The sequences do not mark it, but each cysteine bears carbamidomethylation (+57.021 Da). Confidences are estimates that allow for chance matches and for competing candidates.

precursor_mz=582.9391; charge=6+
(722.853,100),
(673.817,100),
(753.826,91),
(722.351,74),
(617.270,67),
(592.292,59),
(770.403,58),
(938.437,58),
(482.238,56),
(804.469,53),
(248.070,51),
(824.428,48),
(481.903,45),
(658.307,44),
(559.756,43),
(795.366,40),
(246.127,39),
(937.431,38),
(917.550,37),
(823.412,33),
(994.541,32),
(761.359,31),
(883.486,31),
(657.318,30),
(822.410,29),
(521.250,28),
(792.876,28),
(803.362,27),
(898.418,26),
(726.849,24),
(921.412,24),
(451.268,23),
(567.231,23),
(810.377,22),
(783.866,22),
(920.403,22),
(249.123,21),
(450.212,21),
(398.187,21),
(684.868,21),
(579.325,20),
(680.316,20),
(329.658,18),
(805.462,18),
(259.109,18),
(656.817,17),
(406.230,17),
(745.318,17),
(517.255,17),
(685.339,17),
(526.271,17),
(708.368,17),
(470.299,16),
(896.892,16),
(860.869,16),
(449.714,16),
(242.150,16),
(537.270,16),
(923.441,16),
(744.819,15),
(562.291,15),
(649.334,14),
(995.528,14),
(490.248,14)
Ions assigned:
406.230	y4
537.270	y5
761.359	y7
898.418	y8
449.714	y8^2
559.756	y10^2
617.270	y11^2
673.817	y12^2
753.826	y13^2
803.362	y14^2
860.869	y15^2
592.292	b11^2
744.819	y13-H2O^2
745.318	y13-NH3^2
259.109	b2-H2O
567.231	b6-H2O
680.316	b7-H2O
923.441	b9-H2O
656.817	b12-H2O^2
657.318	b12-NH3^2
685.339	b13-H2O^2
792.876	b15-H2O^2
249.123	a2
Call: EFGGGHIKDELFGTNVADVCLDGYHSHMTSAK, fairly confident, 90%
Molecular formula: C151H226N42O50S2; Theoretical neutral mass: 3491.5874 Da; Precursor error: +1.0 ppm; Share of listed intensity explained: 36%; Backbone bonds with an ion: 11 of 31; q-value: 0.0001; Species: Nematostella vectensis; Observed mass: 3491.591 Da; Residues the ladder does not order: E1-L11, F12-A17, G23-Y24, S26-H27, T29-K32

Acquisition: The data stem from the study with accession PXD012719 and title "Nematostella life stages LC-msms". Sample organism: Nematostella vectensis. Digestion enzyme: trypsin. Mass spectrometer: Q Exactive. Fragmentation method: HCD.